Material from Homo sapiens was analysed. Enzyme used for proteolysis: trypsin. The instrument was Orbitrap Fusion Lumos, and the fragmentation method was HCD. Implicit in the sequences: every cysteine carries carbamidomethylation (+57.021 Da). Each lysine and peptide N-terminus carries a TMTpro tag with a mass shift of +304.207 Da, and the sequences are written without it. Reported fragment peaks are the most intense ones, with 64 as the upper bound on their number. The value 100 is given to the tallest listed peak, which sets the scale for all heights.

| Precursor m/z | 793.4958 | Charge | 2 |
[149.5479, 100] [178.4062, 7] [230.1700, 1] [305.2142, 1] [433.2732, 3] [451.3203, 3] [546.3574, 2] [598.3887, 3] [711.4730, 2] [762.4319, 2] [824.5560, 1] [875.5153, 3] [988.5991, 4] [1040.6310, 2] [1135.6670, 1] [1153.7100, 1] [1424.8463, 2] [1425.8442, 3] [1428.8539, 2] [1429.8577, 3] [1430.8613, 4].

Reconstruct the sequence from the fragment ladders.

The 2+ precursor ion, m/z 793.4958, has neutral mass 1584.977 Da.

With water plus a proton (19.018) as the starting point, the y ladder from the C-terminus reads:
y1 451.3203: +432.3025 = K(+304.21)
y2 598.3887: +147.0684 = F
y3 711.4730: +113.0843 = L/I
y4 824.5560: +113.0830 = L/I
y6 1040.6310: +216.0750 = a gap that fits D + T, or E + S (order open)
y7 1153.7100: +113.0790 = L/I
Final y -> MH+: 432.27 = Q with the terminal +304.21

The b-ion series, read from the N-terminus, with a start of 1.007 (one proton):
b1 433.2732: +432.2659 = Q with the terminal +304.21
b2 546.3574: +113.0842 = L/I
b4 762.4319: +216.0745 = a gap that fits D + T, or E + S (order open)
b5 875.5153: +113.0834 = L/I
b6 988.5991: +113.0838 = L/I
b7 1135.6670: +147.0679 = F
Final b -> MH+ less water: 432.31 = K(+304.21)

These singly charged ions give only part of the sequence: QL[216.0745 Da]LLFK. Any L could be I.

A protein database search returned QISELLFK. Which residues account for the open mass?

SE weighs 216.075, for the gap of 216.0745.
Peptide mass: 1584.974 Da (calculated).

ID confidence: 0.99
Fragment assignments:
305.2142 → cleaved tag
433.2732 → b1
451.3203 → y1
546.3574 → b2
598.3887 → y2
711.4730 → y3
762.4319 → b4
824.5560 → y4
875.5153 → b5
988.5991 → b6
1040.6310 → y6
1135.6670 → b7
1153.7100 → y7